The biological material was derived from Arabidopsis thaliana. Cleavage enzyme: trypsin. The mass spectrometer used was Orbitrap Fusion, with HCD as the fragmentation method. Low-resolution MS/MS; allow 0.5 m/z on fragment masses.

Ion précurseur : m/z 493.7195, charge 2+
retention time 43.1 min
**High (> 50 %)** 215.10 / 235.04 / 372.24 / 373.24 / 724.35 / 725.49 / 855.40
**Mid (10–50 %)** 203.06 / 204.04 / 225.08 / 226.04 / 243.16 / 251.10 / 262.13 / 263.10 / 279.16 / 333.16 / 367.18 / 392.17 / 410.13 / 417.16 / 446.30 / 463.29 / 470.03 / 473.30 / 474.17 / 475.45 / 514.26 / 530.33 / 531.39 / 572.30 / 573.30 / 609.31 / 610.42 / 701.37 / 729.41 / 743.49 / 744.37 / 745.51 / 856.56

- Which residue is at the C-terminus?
  Lysine, written K.

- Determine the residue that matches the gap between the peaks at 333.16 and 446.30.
  A gap of 113.14 fits leucine or isoleucine (L/I), residue mass 113.08.

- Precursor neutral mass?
  First m/z − 1.00728, then × 2: 985.424 Da.

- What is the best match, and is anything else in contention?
  MMDYLADK (prob. 0.99)

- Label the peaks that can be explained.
  y6 at 724.35, y7 at 855.40, a2 at 235.04, y7 M+1 at 856.56, y5 at 609.31, y3 at 333.16, y2 at 262.13, y4 at 446.30, y5 M+1 at 610.42, b2 at 263.10

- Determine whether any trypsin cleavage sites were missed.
  Missed sites: 0.

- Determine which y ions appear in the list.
  y2, y3, y4, y5, y6 and y7.

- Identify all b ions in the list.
  b2.